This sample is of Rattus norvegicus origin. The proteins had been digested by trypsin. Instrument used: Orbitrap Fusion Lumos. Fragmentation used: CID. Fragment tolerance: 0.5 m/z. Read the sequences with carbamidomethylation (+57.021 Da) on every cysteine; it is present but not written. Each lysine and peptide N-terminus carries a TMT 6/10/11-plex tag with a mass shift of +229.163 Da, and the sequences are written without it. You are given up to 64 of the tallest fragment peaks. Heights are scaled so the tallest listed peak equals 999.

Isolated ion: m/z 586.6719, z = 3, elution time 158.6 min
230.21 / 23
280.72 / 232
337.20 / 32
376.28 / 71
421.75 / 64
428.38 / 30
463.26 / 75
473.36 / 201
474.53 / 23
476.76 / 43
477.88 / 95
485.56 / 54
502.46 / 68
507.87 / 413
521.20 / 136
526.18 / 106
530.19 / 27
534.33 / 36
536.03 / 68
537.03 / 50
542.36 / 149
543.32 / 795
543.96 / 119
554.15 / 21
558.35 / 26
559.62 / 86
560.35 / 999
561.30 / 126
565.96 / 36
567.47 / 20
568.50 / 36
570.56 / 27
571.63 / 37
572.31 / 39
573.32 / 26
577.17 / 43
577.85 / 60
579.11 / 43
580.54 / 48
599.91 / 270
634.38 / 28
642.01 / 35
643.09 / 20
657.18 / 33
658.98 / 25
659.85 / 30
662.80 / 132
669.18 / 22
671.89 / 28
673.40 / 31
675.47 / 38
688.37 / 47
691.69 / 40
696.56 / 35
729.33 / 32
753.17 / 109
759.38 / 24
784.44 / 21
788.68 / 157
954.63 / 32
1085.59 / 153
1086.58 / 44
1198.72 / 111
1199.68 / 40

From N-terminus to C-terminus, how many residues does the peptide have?
Length: 12 residues.

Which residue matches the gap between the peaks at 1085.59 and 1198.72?
Peak-to-peak difference 113.13; matches leucine or isoleucine (L/I), residue mass 113.08.

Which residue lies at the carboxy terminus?
Lysine (K).

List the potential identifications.
LQEEIDGALPSK (0.99)

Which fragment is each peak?
280.72,y3(2+)
337.20,y4(2+)
376.28,y1
463.26,y2
507.87,b7(2+)
542.36,y3-H2O
543.32,b8(2+)
560.35,y3
561.30,y3 M+1
572.31,a3
599.91,b9(2+)
673.40,y4
729.33,b4
784.44,y6-NH3
1085.59,b8
1086.58,b8 M+1
1198.72,b9
1199.68,b9 M+1